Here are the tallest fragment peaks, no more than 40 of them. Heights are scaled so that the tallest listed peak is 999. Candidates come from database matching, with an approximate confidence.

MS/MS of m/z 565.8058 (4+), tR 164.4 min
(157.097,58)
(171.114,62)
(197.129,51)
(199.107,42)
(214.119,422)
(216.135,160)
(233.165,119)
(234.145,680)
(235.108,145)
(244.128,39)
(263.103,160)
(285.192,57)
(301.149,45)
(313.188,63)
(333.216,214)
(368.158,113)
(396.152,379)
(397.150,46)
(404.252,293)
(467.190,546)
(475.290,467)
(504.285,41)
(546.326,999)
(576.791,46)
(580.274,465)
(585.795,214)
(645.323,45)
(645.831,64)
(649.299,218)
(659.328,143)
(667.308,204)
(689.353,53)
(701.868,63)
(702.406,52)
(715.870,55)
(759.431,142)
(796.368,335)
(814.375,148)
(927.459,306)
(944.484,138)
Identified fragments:
y2 +SK	234.145
y3 +V	333.216
y4 +A	404.252
y5 +A	475.290
y6 +A	546.326
y9 +GGV	759.431
b3 +[Acetyl]-TDH	396.152
b4 +A	467.190
b5 +L	580.274
b6 +S	667.308
b7 +F	814.375
b8 +L	927.459
b10^2 +KD	585.795
b11^2 +F	659.328
b12^2 +L	715.870
y2-H2O	216.135
b6-H2O	649.299
b7-H2O	796.368
b10-H2O^2	576.791
a3	368.158
internal-GV	157.097
internal-VA	171.114
internal-GGV	214.119
internal-SF	235.108
internal-KD	244.128
internal-DF	263.103
internal-VAAA	313.188
internal-FLKD	504.285
Best hit: [Acetyl]-TDHALSFLKDFLAGGVAAAVSK
P(correct): 99%
Other contenders: n/a
Modifications: acetylation on the N-terminus
Chemical formula: C103H162N26O31
Calculated mass: 2259.1899 Da
Matched intensity: 90%
Bonds covered: 15 of 21
Protein: ADP/ATP translocase (SLC25A4, A0ABI7X1I6)
Protein's organism: Felis catus

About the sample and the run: Species: Felis catus. Experimental condition: material: brain tissue; health: healthy. Proteolysis: trypsin. Run on Q Exactive HF, fragmented with HCD.